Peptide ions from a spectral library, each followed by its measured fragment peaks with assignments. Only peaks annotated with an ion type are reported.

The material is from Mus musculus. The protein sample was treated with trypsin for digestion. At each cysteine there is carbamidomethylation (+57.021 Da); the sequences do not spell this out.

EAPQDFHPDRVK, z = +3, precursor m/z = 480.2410
<pre>
102.055 : 20 (a1)
110.071 : 48 (imm. H)
120.080 : 13 (imm. F)
129.102 : 29 (y1-H2O)
147.113 : 16 (y1)
173.092 : 41 (a2)
183.076 : 20 (b2-H2O)
226.118 : 24 (internal PQ)
285.134 : 12 (internal FH)
307.684 : 40 (y5²⁺)
341.144 : 34 (internal PQD)
413.547 : 58 (y10³⁺)
413.881 : 63 (y10³⁺+i)
449.749 : 13 (y7²⁺)
488.214 : 17 (internal PQDF)
507.260 : 23 (y8²⁺)
562.287 : 15 (y9-H2O²⁺)
562.781 : 31 (y9-NH3²⁺)
571.289 : 23 (y9²⁺)
614.360 : 100 (y5)
619.817 : 38 (y10²⁺)
625.272 : 14 (internal PQDFH)
</pre>
Confidence: 99%

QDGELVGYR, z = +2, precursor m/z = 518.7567
<pre>
101.071 : 24 (a1)
102.055 : 24 (imm. E)
136.076 : 56 (imm. Y)
158.092 : 18 (y1-NH3)
175.119 : 72 (y1)
187.071 : 46 (internal GE)
226.082 : 22 (b2-H2O)
227.066 : 21 (b2-NH3)
395.204 : 93 (y3)
412.144 : 13 (b4-H2O)
413.130 : 38 (b4-NH3)
494.271 : 85 (y4)
509.750 : 100 (prec-H2O²⁺)
607.355 : 62 (y5)
793.417 : 68 (y7)
908.443 : 28 (y8)
</pre>
Confidence: 99%

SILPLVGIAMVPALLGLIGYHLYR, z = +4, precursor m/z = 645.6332
<pre>
104.053 : 25 (imm. M)
110.072 : 18 (imm. H)
136.076 : 22 (imm. Y)
141.102 : 25 (internal PA-CO)
169.097 : 74 (internal PA)
173.128 : 100 (a2)
175.119 : 18 (y1)
183.149 : 22 (internal LP-CO)
201.123 : 70 (b2)
211.144 : 28 (internal LP)
282.181 : 60 (internal PAL)
310.212 : 19 (internal PLV)
451.265 : 16 (y3)
452.287 : 18 (internal PALLG)
461.250 : 18 (y7²⁺)
495.958 : 35 (y13³⁺)
551.357 : 27 (internal PLVGIA)
565.367 : 16 (internal PALLGL)
588.323 : 17 (y4)
659.391 : 17 (y11²⁺)
694.916 : 14 (y12²⁺)
743.433 : 56 (y13²⁺)
751.400 : 20 (y5)
808.411 : 89 (y6)
864.541 : 13 (b9)
921.499 : 55 (y7)
1034.582 : 14 (y8)
1091.599 : 92 (y9)
1204.678 : 51 (y10)
</pre>
Confidence: 99%

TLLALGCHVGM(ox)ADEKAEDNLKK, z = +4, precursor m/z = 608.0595
<pre>
110.072 : 6 (imm. H)
129.102 : 40 (y1-H2O)
130.086 : 8 (y1-NH3)
147.113 : 12 (y1)
157.133 : 13 (internal LA-CO)
185.128 : 12 (internal LA)
187.144 : 100 (a2)
215.139 : 35 (b2)
275.209 : 5 (y2)
328.224 : 5 (b3)
502.336 : 5 (y4)
528.787 : 6 (y9-H2O²⁺)
537.791 : 8 (y9²⁺)
639.963 : 6 (y17³⁺)
640.296 : 8 (y17³⁺+i)
677.658 : 13 (y18³⁺)
701.343 : 17 (y19³⁺)
732.857 : 6 (y13²⁺)
733.358 : 7 (y13²⁺+i)
739.033 : 15 (y20³⁺)
746.403 : 4 (y6)
817.442 : 12 (y7)
850.917 : 5 (y15²⁺)
959.445 : 6 (y17²⁺)
</pre>
Confidence: 99%